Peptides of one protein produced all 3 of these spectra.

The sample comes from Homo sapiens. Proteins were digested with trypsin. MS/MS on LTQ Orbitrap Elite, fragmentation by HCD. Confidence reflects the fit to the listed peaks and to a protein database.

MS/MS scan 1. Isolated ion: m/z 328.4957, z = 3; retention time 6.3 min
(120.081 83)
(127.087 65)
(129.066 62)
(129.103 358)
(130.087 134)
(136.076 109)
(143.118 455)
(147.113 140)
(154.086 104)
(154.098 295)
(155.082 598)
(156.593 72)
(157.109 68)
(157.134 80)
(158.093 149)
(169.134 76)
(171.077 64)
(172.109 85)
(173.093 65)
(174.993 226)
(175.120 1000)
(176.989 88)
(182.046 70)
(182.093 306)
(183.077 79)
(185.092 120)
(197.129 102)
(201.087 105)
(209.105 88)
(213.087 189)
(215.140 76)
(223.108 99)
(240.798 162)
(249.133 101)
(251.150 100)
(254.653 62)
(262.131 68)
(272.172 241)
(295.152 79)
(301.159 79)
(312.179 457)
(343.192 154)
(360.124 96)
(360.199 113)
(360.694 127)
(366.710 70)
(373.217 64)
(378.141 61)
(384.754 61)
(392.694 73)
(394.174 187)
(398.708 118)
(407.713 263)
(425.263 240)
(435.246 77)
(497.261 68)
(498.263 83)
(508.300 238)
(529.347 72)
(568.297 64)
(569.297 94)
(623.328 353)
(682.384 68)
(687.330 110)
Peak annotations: y_1 +R 175.12 | y_2 +H 312.18 | y_2 2+ 156.59 | y_3 +L 425.26 | y_5 +DM[Oxidation] 687.33 | y_6 2+ +P 392.69 | y_6 3+ 262.13 | y_1-H2O 157.11 | y_1-NH3 158.09 | y_2-NH3 295.15 | y_4-CH4SO 508.30 | y_5-CH4SO 623.33 | y_6-CH4SO 2+ 360.69 | b_2-H2O 182.09 | b_2-NH3 183.08 | b_4-H2O 394.17 | a_2 172.11 | PDM[Oxidation] internal 360.12
Peptide candidates:
1. QAPDM[Oxidation]LHR (confident)

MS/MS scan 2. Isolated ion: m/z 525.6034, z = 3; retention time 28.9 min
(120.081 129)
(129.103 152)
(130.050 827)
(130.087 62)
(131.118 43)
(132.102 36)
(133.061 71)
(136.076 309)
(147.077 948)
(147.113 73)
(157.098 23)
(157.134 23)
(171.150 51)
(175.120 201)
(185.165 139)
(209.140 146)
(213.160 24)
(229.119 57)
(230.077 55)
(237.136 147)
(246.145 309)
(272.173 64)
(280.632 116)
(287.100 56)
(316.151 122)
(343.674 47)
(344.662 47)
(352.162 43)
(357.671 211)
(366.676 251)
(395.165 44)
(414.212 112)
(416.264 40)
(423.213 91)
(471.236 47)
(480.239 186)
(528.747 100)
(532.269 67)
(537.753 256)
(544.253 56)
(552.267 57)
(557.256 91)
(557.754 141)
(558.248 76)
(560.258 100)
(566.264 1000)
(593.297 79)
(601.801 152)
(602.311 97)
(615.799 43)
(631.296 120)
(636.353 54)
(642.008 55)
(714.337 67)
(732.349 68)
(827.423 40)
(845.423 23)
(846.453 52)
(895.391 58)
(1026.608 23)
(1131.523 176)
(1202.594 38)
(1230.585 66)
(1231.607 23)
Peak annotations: y_1 +Q 147.08 | y_2 +V 246.15 | b_2 +HV 237.14 | b_3 +D 352.16 | b_5 +AH 560.26 | b_5 2+ 280.63 | b_6 +A 631.30 | b_6 2+ 316.15 | b_7 +T 732.35 | b_7 2+ 366.68 | b_8 +L 845.42 | b_8 2+ 423.21 | b_9 2+ +N 480.24 | b_10 2+ +D 537.75 | b_11 +G 1131.52 | b_11 2+ 566.26 | b_12 +V 1230.59 | b_12 2+ 615.80 | y_1-NH3 130.05 | y_2-NH3 229.12 | b_7-H2O 714.34 | b_7-H2O 2+ 357.67 | b_8-H2O 827.42 | b_8-H2O 2+ 414.21 | b_9-H2O 2+ 471.24 | b_10-H2O 2+ 528.75 | b_11-H2O 2+ 557.26 | b_11-NH3 2+ 557.75 | a_2 209.14 | a_12 1202.59 | GV-CO internal 129.10 | GV internal 157.10 | ND internal 230.08 | NDG internal 287.10
Peptide candidates:
1. HVDAHATLNDGVVVQ (confident)

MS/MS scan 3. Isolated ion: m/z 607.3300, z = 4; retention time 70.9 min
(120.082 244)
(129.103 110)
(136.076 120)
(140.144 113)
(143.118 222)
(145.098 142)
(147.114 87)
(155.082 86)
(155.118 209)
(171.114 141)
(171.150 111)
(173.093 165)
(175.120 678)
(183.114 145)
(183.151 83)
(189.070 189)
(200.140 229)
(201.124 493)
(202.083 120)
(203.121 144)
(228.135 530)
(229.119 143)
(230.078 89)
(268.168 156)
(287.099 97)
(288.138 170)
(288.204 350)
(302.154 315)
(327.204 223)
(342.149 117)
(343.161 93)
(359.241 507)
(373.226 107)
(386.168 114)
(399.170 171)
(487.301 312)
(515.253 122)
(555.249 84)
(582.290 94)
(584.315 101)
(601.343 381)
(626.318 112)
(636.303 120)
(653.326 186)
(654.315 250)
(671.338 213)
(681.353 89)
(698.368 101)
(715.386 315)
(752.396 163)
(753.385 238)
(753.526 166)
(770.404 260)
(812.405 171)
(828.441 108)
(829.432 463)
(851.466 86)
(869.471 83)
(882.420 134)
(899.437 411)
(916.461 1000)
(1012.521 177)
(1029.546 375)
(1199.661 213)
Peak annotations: y_1 +R 175.12 | y_2 +L 288.20 | y_3 +A 359.24 | y_4 +Q 487.30 | y_5 +N 601.34 | y_6 +N 715.39 | y_7 +N 829.43 | y_8 +S 916.46 | y_9 +L 1029.55 | y_11 +GL 1199.66 | b_2 +AT 173.09 | b_5 +LND 515.25 | b_7 +GV 671.34 | b_8 +V 770.40 | b_9 +V 869.47 | y_5-NH3 584.32 | y_7-NH3 812.41 | y_8-NH3 899.44 | y_9-NH3 1012.52 | b_2-H2O 155.08 | b_3-H2O 268.17 | b_7-H2O 653.33 | b_7-NH3 654.32 | b_8-H2O 752.40 | b_8-NH3 753.39 | b_9-H2O 851.47 | a_2 145.10 | GL-CO internal 143.12 | GL internal 171.11 | LS-H2O internal 183.11 | MG internal 189.07 | LN-CO internal 200.14 | LS internal 201.12 | SN internal 202.08 | LN internal 228.14 | ND internal 230.08 | NDG internal 287.10 | VMG internal 288.14 | MGL internal 302.15 | VVQ internal 327.20 | LND internal 343.16 | NDGV internal 386.17
Peptide candidates:
1. ATLNDGVVVQVMGLLSNNNQALR (confident)

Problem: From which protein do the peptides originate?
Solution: Ras GTPase-activating protein-binding protein 1 (G3BP1, Q13283).

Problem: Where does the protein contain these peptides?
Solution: QAPDMLHR (25-32), HVDAHATLNDGVVVQ (79-93), ATLNDGVVVQVMGLLSNNNQALR (84-106).

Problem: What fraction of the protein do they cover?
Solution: 8% of the sequence (36 out of 466 residues).